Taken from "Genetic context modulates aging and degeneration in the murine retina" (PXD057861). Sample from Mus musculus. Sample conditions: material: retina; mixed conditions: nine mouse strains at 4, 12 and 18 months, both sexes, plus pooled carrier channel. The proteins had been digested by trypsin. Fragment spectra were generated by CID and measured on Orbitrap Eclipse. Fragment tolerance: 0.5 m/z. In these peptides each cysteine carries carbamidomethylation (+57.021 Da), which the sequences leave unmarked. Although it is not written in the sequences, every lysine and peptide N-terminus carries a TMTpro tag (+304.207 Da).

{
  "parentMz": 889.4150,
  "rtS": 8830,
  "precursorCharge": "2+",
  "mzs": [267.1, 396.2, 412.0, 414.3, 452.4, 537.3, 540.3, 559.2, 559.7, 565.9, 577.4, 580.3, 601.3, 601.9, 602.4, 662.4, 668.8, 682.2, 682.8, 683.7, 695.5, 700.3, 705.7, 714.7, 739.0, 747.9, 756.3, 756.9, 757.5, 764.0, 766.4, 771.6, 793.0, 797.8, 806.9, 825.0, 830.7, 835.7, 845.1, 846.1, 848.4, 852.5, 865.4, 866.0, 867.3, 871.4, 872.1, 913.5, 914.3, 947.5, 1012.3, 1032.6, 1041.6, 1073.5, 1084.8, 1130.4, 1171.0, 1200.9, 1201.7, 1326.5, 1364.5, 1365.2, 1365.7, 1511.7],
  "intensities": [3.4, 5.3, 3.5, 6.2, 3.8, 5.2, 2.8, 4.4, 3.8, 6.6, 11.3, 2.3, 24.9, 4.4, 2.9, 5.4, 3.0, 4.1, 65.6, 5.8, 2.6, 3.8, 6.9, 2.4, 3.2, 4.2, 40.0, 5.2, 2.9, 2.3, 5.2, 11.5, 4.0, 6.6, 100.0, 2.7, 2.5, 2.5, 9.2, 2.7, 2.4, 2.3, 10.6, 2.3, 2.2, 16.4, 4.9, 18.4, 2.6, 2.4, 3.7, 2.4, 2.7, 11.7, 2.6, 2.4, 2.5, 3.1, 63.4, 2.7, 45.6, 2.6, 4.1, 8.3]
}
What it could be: {"FQDAFCGAYFTF": "firm"}
Precursor mass error: +0.7 ppm | Intensity explained: 33% | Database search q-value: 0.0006 | Protein: Regulator of chromosome condensation (Rcc1, Q8VE37) | Peptide ends: one end was not made by the enzyme
Fragment ions:
  267.1 y2+
  396.2 y3-H2O+
  414.3 y3+
  452.4 b1+
  577.4 y4+
  580.3 b2+
  695.5 b3+
  766.4 b4+
  865.4 y7+
  913.5 b5+
  914.3 b5+ M+1
  1073.5 b6+
  1201.7 b8+
  1326.5 y11+
  1364.5 b9+
  1511.7 b10+